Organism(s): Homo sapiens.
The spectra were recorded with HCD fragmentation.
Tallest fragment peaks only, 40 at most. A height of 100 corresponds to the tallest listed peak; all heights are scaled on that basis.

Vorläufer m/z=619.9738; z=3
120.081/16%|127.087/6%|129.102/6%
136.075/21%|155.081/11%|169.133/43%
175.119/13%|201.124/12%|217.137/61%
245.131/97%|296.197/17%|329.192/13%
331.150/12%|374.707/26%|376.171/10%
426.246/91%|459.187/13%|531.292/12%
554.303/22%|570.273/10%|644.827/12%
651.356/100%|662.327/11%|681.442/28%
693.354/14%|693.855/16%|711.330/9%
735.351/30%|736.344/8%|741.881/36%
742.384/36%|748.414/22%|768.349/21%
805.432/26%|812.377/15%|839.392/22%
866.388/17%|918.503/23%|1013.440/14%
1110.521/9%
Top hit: LMMPPPPAAM(ox)GPPGAPPGR
Estimated probability: 0.90
Lower-ranked matches: none close
Modified residues: oxidation on M10
Molecular formula: C82H132N22O21S3
Share of listed intensity explained: 66%
Bonds covered: 11 of 18
Organism: Homo sapiens
Residues the ladder does not order: L1-M2, P6-M10, G14-A15, P17-G18
Ion assignments: 127.09 [internal-GP-CO]; 155.08 [internal-GP]; 175.12 [y1]; 217.14 [a2]; 245.13 [b2]; 329.19 [y3]; 374.71 [y8²⁺]; 376.17 [b3]; 426.25 [y4]; 531.29 [internal-PPPPAA]; 554.30 [y6]; 570.27 [b5]; 644.83 [y14²⁺]; 651.36 [y7]; 693.35 [y15²⁺]; 693.86 [y15²⁺ iso1]; 741.88 [y16²⁺]; 742.38 [y16²⁺ iso1]; 748.41 [y8]; 805.43 [y9]; 1110.52 [b11]